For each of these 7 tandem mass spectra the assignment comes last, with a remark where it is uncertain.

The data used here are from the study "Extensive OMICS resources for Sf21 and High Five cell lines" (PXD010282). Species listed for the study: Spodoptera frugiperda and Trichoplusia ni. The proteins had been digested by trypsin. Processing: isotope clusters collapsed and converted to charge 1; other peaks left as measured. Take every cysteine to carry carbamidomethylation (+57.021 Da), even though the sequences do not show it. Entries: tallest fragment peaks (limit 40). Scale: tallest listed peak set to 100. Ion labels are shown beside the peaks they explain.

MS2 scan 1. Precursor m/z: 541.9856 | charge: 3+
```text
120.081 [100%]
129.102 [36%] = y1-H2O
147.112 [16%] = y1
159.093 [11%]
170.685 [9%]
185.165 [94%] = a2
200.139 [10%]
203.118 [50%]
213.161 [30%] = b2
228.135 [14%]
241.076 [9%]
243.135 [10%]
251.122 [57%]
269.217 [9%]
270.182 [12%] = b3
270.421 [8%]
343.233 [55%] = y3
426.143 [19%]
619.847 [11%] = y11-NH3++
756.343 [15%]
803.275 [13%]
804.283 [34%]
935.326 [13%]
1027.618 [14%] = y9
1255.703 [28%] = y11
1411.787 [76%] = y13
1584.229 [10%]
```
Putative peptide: VLGVNNN[Deamidated]NTLLKPVK
ID confidence: 45%
Other contenders: VLGVNNNN[Deamidated]TLLKPVK (prob. 35%)
Too few site-determining ions to place the modification firmly.

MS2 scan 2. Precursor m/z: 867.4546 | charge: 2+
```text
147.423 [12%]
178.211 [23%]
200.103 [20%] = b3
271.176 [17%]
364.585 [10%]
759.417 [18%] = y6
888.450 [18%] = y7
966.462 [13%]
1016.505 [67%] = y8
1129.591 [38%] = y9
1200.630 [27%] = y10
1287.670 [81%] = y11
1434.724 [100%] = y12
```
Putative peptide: AGAVFSAIQEAEQQRK isolated at M+1
ID confidence: 99%
Other contenders: nothing close

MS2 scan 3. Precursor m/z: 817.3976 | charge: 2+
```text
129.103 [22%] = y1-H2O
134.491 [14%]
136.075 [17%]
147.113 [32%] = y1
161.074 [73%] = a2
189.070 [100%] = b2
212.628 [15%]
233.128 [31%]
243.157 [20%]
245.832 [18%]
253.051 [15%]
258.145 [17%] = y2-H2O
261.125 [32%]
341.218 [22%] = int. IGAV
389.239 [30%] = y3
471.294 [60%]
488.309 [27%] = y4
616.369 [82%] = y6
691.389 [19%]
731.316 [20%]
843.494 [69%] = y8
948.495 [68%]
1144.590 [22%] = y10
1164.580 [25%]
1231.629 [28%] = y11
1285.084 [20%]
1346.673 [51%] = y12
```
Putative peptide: GMVDSN[Deamidated]WNIGAVLEK
ID confidence: 95%
Other contenders: nothing close

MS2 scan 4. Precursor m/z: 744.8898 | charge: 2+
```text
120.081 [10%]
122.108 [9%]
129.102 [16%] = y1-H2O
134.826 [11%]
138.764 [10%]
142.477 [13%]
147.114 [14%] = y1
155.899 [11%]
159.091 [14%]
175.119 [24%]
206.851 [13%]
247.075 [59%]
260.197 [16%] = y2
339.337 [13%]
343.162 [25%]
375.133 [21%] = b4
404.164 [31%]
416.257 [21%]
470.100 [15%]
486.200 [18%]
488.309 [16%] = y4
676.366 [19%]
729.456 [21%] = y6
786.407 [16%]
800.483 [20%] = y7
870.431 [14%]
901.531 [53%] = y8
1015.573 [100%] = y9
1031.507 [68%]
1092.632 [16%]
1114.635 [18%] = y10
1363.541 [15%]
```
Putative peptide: GAMDVNTALQEVLK
ID confidence: 99%
Other contenders: nothing close

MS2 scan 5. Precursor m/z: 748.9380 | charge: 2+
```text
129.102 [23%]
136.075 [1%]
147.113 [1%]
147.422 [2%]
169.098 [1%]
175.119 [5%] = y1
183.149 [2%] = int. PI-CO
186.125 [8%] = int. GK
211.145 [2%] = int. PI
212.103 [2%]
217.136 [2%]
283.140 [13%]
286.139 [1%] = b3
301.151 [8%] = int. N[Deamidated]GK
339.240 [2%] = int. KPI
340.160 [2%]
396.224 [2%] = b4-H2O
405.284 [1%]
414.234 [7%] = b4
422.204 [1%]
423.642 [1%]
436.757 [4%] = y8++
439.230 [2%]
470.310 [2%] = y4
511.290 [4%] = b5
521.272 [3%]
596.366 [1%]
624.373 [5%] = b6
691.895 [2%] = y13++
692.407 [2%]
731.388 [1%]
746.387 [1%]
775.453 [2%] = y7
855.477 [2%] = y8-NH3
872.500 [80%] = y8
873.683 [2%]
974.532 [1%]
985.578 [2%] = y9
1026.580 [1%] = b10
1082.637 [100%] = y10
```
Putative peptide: LN[Deamidated]GKPIPGTFPVVR isolated at M+1
ID confidence: 80%
Other contenders: nothing close

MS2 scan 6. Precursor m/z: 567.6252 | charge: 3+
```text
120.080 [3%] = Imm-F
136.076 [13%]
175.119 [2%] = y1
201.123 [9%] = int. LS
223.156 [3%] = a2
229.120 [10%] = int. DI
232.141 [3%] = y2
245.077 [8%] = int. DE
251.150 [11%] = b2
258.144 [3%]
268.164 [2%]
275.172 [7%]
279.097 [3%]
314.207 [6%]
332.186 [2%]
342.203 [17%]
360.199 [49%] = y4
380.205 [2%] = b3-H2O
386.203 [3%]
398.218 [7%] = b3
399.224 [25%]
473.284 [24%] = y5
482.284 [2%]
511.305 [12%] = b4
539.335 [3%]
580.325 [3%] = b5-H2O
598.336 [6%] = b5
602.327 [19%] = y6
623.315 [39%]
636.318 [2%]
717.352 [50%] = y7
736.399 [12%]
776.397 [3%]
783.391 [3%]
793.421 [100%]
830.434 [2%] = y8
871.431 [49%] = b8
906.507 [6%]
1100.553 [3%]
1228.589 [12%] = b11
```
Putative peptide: HLFLSTGDIDEIGAGR
ID confidence: 99%
Other contenders: nothing close

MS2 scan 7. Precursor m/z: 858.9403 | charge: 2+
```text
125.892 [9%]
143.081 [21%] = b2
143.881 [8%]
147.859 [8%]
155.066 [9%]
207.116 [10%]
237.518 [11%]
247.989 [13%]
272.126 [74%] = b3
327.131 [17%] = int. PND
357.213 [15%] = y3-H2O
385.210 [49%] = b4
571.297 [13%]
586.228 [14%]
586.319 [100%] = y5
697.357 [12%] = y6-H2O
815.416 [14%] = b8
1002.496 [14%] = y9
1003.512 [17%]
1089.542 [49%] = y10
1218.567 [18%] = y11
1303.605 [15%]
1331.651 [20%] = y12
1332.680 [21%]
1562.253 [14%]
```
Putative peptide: AAEILESTSVEPNDIK isolated at M+1
ID confidence: 99%
Other contenders: nothing close